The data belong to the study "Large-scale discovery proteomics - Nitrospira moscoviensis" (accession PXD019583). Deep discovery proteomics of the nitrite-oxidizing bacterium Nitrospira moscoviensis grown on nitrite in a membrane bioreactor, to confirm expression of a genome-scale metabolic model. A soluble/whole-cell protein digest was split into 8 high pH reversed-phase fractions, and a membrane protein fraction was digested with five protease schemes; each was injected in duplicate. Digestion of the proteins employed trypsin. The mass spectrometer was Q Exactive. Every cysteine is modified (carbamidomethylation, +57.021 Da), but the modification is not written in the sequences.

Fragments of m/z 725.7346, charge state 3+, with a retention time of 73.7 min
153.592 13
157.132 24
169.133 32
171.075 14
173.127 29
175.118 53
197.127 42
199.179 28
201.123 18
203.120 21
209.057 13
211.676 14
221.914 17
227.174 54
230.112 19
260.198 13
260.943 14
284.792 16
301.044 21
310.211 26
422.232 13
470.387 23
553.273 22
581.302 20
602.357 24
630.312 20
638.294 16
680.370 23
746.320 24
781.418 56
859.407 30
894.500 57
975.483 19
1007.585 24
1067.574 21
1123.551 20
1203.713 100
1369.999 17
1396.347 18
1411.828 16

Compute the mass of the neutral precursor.
It is 2174.182 Da, since (m/z − 1.00728) × 3 gives that value.

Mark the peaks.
{"internal-PV-CO": 169.133, "internal-SI-CO": 173.127, "y(1)": 175.118, "internal-PV": 197.127, "internal-II-CO": 199.179, "internal-SI": 201.123, "internal-II": 227.174, "b(2)": 230.112, "internal-IPV": 310.211, "y(4)": 581.302, "y(10)++": 602.357, "y(5)": 680.370, "y(6)": 781.418, "b(8)": 859.407, "y(7)": 894.500, "y(8)": 1007.585, "y(10)": 1203.713}

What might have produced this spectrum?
{"TQKEGDSIIPVIITVYKDR": "confident"}

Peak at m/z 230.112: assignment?
Identity of m/z 230.112: b(2) - the first 2 residues (TQ), charge 1+.

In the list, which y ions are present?
y1, y4, y5, y6, y7, y8 and y10.

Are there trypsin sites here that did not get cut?
Yes; the enzyme missed 2, after K3 and K17.